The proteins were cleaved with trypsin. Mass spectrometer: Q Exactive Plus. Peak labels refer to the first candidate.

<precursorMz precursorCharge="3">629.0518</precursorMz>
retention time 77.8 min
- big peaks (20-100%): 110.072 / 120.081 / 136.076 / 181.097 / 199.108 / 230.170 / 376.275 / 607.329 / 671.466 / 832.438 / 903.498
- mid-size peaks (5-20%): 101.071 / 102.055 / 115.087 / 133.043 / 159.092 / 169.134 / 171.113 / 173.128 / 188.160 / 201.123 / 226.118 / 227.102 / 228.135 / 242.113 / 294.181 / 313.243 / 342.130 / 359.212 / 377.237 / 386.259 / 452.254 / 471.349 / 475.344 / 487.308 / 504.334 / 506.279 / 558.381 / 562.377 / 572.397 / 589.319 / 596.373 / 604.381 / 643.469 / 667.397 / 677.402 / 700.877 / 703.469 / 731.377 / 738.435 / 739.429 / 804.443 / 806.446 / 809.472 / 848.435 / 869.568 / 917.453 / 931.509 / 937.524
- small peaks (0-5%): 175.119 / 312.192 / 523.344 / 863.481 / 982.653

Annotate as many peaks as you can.
102.055 [Imm-E], 173.128 [a2], 201.123 [b2], 230.170 [intact tag], 294.181 [int PTL-18], 312.192 [int PTL], 342.130 [int PED], 376.275 [y1], 452.254 [y6^2], 475.344 [y2], 558.381 [int SLK(+229.16)], 562.377 [y3], 643.469 [a4], 671.466 [b4], 677.402 [y4], 806.446 [y5], 869.568 [b6], 903.498 [y6], 982.653 [b7]

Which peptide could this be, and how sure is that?
#1 LSLK(+229.16)PTLPEDSVK(+229.16) 98%

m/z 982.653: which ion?
Ion b7 is the peak at m/z 982.653: the first 7 residues (LSLKPTL), charge 1+.

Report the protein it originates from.
Cadherin-2 (CDH2, A0A8C0SNQ2), residues 121 to 133.

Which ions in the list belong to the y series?
y1, y2, y3, y4, y5 and y6.